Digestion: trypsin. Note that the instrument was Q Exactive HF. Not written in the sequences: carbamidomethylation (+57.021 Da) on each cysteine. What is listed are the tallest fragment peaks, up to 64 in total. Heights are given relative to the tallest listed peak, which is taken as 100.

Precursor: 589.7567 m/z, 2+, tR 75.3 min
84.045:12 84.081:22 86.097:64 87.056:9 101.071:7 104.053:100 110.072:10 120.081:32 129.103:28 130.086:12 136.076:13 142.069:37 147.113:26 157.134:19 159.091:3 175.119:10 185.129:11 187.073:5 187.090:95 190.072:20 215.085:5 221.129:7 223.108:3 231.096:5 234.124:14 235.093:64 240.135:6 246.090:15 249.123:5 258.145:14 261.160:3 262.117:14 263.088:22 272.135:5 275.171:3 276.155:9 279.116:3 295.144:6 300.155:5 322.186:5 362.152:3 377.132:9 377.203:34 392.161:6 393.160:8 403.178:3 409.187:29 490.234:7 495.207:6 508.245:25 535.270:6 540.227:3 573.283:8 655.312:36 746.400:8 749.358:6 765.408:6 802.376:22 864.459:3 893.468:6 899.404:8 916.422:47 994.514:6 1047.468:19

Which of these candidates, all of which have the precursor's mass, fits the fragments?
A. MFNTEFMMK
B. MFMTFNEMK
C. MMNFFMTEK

Answer: C, MMNFFMTEK. Count the b and y ions that match: 5 for A, 3 for B and 10 for C.

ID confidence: 0.99
Labelled peaks: 147.113 = y1; 276.155 = y2; 377.203 = y3; 508.245 = y4; 655.312 = y5; 802.376 = y6; 916.422 = y7; 1047.468 = y8; 263.088 = b2; 377.132 = b3; 129.103 = y1-H2O; 130.086 = y1-NH3; 258.145 = y2-H2O; 490.234 = y4-H2O; 899.404 = y7-NH3; 235.093 = a2; 231.096 = TE internal; 234.124 = NF-CO internal; 246.090 = MN internal; 262.117 = NF internal; 279.116 = FM internal; 295.144 = FF internal; 393.160 = MNF internal; 409.187 = NFF internal; 540.227 = MNFF internal; 84.045 = Imm-E-H2O; 84.081 = Imm-K-NH3; 87.056 = Imm-N; 104.053 = Imm-M; 120.081 = Imm-F